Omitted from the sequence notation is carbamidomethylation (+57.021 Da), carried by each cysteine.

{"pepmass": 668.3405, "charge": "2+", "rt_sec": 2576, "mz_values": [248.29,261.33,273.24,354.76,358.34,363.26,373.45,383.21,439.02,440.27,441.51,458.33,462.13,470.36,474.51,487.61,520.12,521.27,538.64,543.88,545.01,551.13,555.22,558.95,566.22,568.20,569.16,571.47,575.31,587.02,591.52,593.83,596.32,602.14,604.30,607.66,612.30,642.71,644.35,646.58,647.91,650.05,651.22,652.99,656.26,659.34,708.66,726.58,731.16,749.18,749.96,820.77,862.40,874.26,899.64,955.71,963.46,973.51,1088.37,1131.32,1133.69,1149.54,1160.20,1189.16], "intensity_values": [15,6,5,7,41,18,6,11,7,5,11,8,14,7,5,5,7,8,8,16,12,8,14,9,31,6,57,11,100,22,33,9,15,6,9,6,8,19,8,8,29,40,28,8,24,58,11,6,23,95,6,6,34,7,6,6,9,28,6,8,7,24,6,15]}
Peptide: SVWTISAEVDTK (99%)
Mods: none
Molecular formula: C59H94N14O21
Monoisotopic mass: 1334.6718 Da
Error: -4.0 ppm
Explained intensity: 49%
Backbone bonds with an ion: 8 of 11
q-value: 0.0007
Stretches of unproven order: S1-V2, S6-A7, T11-K12
Peaks accounted for:
ion	m/z
y2	248.29
y3	363.26
y4	462.13
b5-H2O	569.16
y10^2	575.31
y5	591.52
y6-H2O	644.35
b6-H2O	656.26
parent-H2O^2	659.34
y7	749.18
y8	862.40
b8	874.26
y9	963.46
b9	973.51
b10	1088.37
y10	1149.54

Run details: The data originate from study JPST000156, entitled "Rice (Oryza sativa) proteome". The sample analysed here came from Oryza sativa. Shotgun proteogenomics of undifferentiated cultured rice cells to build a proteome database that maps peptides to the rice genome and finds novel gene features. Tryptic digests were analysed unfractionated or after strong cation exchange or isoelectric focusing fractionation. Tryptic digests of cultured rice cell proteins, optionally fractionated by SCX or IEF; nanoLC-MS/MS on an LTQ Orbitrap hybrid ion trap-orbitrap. Recorded for this sample: material: undifferentiated cultured cells; extract: tryptic digest; fraction: SCX flow-through. The digest was prepared with trypsin. Mass spectrometer LTQ Orbitrap, fragmentation CID. Fragment tolerance: 0.5 m/z.